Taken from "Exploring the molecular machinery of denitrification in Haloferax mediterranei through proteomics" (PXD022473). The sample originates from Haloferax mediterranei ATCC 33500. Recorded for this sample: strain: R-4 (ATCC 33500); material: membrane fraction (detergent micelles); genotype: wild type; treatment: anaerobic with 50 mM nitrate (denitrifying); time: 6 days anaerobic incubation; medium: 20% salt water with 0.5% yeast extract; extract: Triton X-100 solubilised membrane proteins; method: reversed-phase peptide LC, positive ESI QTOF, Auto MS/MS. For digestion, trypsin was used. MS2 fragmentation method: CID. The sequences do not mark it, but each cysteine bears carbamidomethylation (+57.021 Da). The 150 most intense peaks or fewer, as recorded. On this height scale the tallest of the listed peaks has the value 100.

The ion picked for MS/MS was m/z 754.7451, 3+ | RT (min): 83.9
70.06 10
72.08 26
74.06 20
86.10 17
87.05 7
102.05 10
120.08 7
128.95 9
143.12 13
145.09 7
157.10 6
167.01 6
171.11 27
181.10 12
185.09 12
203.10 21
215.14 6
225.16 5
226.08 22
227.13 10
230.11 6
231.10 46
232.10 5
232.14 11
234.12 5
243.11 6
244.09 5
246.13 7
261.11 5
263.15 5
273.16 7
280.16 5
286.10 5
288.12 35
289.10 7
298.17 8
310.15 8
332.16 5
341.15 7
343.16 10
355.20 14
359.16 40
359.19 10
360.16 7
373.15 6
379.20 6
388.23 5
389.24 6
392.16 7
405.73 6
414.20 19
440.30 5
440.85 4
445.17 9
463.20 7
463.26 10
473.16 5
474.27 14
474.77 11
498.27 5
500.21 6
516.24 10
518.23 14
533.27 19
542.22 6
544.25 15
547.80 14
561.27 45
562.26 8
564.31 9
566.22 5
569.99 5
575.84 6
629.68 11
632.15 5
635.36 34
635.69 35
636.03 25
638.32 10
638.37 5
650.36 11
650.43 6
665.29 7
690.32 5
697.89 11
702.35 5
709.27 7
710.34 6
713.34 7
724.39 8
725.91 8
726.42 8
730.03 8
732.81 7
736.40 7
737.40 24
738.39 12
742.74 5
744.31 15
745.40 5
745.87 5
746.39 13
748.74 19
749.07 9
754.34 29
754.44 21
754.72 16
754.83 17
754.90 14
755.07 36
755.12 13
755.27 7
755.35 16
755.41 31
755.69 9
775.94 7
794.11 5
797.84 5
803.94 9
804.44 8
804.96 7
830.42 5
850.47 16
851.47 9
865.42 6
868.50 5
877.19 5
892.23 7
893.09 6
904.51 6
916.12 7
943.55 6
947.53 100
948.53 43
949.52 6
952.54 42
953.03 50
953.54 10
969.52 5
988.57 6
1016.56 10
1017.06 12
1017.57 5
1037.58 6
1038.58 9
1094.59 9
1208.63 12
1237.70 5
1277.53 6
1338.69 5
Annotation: 232.14 is y2 +GR, 388.23 is y4 +VG, 638.37 is y6 +LH, 405.73 is y8²⁺ +TA, 1037.58 is y11 +GGI, 575.84 is y12²⁺ +L, 1237.70 is y13 +S, 725.91 is y16²⁺ +GGV, 952.54 is y21²⁺, 1016.56 is y23²⁺ +GA, 231.10 is b2 +TE, 288.12 is b3 +G, 359.16 is b4 +A, 713.34 is b8, 341.15 is b4-H2O, 638.32 is b7-H2O, 74.06 is a1, 203.10 is a2, 748.74 is p-H2O³⁺, 70.06 is imm. P, 72.08 is imm. V, 86.10 is imm. L/I, 360.16 is b4 iso1, 726.42 is y16²⁺ iso1, 749.07 is p-H2O³⁺ iso1, 953.03 is y21²⁺ iso1, 953.54 is y21²⁺ iso2, 1017.06 is y23²⁺ iso1, 1017.57 is y23²⁺ iso2
Putative IDs: {"TEGAPTVGVGGVSLGGITALHVGGR": 0.99}
Monoisotopic mass: 2261.2128 Da | Precursor mass error: +0.3 ppm | Intensity explained: 25% | Cleavages seen: 12 of 24 | Stretches of unproven order: T1-E2, P5-G8, G10-V12, G15-I17, T18-A19, L20-H21, V22-G23, G24-R25
Likely co-fragmented peptide: AVENFPISGITFGR, charge 2, m/z 754.40; its peaks: 171.11 is b2, 414.20 is b4, 561.27 is b5, 650.36 is y6, 850.47 is y8, 947.53 is y9, 1094.59 is y10, 1208.63 is y11